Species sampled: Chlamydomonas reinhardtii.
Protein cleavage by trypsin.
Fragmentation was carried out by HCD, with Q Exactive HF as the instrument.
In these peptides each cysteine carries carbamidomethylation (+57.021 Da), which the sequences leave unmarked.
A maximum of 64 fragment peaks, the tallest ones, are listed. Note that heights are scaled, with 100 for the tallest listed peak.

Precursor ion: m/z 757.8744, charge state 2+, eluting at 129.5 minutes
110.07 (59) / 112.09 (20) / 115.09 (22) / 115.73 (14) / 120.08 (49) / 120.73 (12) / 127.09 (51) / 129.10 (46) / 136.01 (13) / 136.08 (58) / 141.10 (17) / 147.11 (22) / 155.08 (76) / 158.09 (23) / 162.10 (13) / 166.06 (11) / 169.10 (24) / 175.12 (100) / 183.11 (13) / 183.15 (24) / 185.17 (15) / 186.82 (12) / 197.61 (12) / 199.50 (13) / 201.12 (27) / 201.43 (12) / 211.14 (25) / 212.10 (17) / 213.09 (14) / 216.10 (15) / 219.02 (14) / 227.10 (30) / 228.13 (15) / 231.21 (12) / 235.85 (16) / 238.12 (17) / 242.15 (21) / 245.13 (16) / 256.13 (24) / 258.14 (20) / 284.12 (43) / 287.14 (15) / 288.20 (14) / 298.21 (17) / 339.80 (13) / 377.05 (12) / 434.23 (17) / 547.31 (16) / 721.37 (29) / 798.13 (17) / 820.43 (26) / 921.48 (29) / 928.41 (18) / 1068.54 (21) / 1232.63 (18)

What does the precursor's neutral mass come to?
1513.734 Da, from (m/z − 1.00728) × 2.

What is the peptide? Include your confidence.
GPEYFTVSATGVMR
Confidence: 99%

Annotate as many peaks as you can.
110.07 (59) [?] / 112.09 (20) [Imm-R-NH3] / 115.09 (22) [?] / 115.73 (14) [?] / 120.08 (49) [Imm-F] / 120.73 (12) [?] / 127.09 (51) [a2] / 129.10 (46) [?] / 136.01 (13) [?] / 136.08 (58) [Imm-Y] / 141.10 (17) [?] / 147.11 (22) [?] / 155.08 (76) [b2] / 158.09 (23) [y1-NH3] / 162.10 (13) [?] / 166.06 (11) [?] / 169.10 (24) [?] / 175.12 (100) [y1] / 183.11 (13) [internal-TV-H2O] / 183.15 (24) [?] / 185.17 (15) [?] / 186.82 (12) [?] / 197.61 (12) [?] / 199.50 (13) [?] / 201.12 (27) [internal-TV] / 201.43 (12) [?] / 211.14 (25) [?] / 212.10 (17) [?] / 213.09 (14) [?] / 216.10 (15) [?] / 219.02 (14) [?] / 227.10 (30) [internal-PE] / 228.13 (15) [?] / 231.21 (12) [?] / 235.85 (16) [?] / 238.12 (17) [?] / 242.15 (21) [?] / 245.13 (16) [?] / 256.13 (24) [a3] / 258.14 (20) [internal-VSA] / 284.12 (43) [b3] / 287.14 (15) [?] / 288.20 (14) [?] / 298.21 (17) [?] / 339.80 (13) [?] / 377.05 (12) [?] / 434.23 (17) [?] / 547.31 (16) [?] / 721.37 (29) [y7] / 798.13 (17) [?] / 820.43 (26) [y8] / 921.48 (29) [y9] / 928.41 (18) [?] / 1068.54 (21) [y10] / 1232.63 (18) [?]

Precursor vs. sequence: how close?
Since the calculated m/z is 757.8690, the error works out to +7.1 ppm.